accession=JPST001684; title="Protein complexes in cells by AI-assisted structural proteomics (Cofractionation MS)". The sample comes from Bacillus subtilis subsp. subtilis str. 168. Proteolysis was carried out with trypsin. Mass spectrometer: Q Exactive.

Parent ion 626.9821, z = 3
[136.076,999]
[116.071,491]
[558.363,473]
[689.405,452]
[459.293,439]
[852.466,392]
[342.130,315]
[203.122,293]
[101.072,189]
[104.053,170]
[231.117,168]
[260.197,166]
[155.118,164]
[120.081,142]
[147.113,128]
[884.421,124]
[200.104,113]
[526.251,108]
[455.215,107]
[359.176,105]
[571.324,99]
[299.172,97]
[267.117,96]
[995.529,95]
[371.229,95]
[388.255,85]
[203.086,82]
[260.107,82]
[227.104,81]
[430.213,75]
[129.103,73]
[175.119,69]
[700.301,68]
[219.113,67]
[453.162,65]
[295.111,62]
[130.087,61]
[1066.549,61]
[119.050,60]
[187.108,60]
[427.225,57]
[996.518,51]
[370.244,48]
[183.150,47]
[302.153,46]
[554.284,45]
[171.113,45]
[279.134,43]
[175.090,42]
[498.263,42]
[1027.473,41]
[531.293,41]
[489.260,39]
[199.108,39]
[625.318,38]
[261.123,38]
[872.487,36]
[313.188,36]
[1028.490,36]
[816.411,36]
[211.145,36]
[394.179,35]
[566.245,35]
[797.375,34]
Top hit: EAGGAERAAAEIEAFMKK (60%) or anything else (40%)
Observed mass: 1877.924 Da
Interpreted peaks:
  147.113 y1
  995.529 y8
  498.263 y8(2+)
  1066.549 y9
  884.421 b10
  129.103 y1-H2O
  130.087 y1-NH3
  489.260 y8-H2O(2+)
  104.053 Imm-M
  120.081 Imm-F